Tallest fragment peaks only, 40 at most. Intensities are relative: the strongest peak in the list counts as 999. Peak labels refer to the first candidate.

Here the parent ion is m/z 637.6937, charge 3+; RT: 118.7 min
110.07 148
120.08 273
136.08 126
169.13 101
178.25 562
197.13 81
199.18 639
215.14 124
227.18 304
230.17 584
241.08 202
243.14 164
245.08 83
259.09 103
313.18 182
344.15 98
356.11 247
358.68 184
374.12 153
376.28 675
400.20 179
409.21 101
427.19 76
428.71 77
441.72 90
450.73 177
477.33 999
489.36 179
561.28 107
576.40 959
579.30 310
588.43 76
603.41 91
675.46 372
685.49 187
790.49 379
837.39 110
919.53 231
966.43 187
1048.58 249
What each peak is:
m/z 120.08: F immonium
m/z 230.17: tag ion
m/z 376.28: y1
m/z 489.36: y2
m/z 561.28: b3
m/z 588.43: y3
m/z 685.49: y4
m/z 837.39: b5
m/z 966.43: b6
Hits:
1. [+229.1629]-SEDFEEFLPVLK[+229.1629] | almost certain
Modifications: a TMT 6/10/11-plex tag on the N-terminus and a TMT 6/10/11-plex tag on K12; Formula: C84[13C]8H141N15[15N]2O26; Theoretical neutral mass: 1910.0443 Da; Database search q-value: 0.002; Source protein: 2-hydroxy-3-oxopropionate reductase (Dhaf_1173, B8G116); Location: 140-151; Species: Desulfitobacterium hafniense; Observed mass: 1910.059 Da

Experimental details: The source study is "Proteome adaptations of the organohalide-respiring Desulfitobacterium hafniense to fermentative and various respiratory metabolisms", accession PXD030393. Taxon: Desulfitobacterium hafniense DCB-2. The protease here was trypsin. Data were collected with HCD fragmentation on Orbitrap Fusion Lumos.